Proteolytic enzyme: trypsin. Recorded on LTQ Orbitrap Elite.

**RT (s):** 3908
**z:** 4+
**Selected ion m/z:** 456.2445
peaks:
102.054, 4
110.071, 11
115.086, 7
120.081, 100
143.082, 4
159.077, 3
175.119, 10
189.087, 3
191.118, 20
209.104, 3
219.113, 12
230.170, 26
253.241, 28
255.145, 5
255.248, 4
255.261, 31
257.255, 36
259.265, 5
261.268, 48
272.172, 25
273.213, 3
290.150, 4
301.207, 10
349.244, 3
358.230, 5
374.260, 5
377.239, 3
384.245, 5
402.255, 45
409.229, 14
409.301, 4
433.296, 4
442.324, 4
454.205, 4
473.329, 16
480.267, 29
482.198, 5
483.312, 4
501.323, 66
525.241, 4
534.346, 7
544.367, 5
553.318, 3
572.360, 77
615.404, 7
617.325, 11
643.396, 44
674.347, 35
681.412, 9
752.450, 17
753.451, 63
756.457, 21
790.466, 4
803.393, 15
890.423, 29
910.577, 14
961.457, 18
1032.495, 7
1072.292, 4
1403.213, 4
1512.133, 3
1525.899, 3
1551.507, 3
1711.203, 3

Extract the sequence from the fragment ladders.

With a charge of 4+, the precursor at m/z 456.2445 amounts to 1820.949 Da as a neutral molecule.

In the y series, reading runs from the C-terminus and begins at water plus a proton (19.018):
y1 175.119: +156.101 = R
y2 272.172: +97.053 = P
y3 409.229: +137.057 = H
y4 480.267: +71.038 = A
y5 617.325: +137.058 = H
y6 674.347: +57.022 = G
y7 803.393: +129.046 = E
y8 890.423: +87.030 = S
y9 961.457: +71.034 = A
y10 1032.495: +71.038 = A
Remaining mass between the last y ion and MH+: 789.46 = residues left unassigned

The b-ion series, read from the N-terminus, with a start of 1.007 (one proton):
b1 301.207: +300.200 = A with the terminal +229.16
b2 402.255: +101.048 = T
b3 501.323: +99.068 = V
b4 572.360: +71.037 = A
b5 643.396: +71.036 = A
b6 790.466: +147.070 = F

Answer: the peptide is [+229.1629]-ATVAAFAASEGHAHPR, with calculated mass 1820.948 Da.

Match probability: 0.99
Ions assigned:
102.054 → imm(E)
110.071 → imm(H)
115.086 → int AA-CO
120.081 → imm(F)
143.082 → int AA
159.077 → int AS
175.119 → y(1)
191.118 → int AF-CO
209.104 → int HA
219.113 → int AF
230.170 → cleaved tag
255.145 → y(2)-NH3
272.172 → y(2)
273.213 → a(1)
290.150 → int AAF
301.207 → b(1)
374.260 → a(2)
384.245 → b(2)-H2O
402.255 → b(2)
409.229 → y(3)
473.329 → a(3)
480.267 → y(4)
483.312 → b(3)-H2O
501.323 → b(3)
544.367 → a(4)
572.360 → b(4)
615.404 → a(5)
617.325 → y(5)
643.396 → b(5)
674.347 → y(6)
790.466 → b(6)
803.393 → y(7)
890.423 → y(8)
961.457 → y(9)
1032.495 → y(10)